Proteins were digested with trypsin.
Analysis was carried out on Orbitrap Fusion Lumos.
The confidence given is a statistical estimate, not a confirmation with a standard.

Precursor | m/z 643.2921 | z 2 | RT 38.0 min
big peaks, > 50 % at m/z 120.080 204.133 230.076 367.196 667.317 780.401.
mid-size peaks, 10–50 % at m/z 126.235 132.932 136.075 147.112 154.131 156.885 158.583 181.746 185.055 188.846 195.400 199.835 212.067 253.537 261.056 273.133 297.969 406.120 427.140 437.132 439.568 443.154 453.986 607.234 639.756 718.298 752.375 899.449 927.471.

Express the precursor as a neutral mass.
1284.570 Da. Working: subtract the proton mass 1.00728 from the m/z, then multiply by 2.

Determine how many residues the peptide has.
It contains 10 residues.

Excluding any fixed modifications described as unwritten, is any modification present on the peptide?
No, none.

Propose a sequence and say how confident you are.
DNEFINWYGK
Confidence: 99%
Close rivals: none close

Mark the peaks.
120.080: imm(F) | 136.075: imm(Y) | 147.112: y1 | 204.133: y2 | 212.067: b2-H2O | 230.076: b2 | 367.196: y3 | 667.317: y5 | 780.401: y6 | 927.471: y7

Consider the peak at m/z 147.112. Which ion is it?
m/z 147.112 corresponds to y1, i.e. the last residue (K), charge 1+.

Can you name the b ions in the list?
b2.

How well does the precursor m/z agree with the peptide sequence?
Theory gives m/z 643.2960; the error is then -6.1 ppm.

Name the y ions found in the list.
y1, y2, y3, y5, y6 and y7.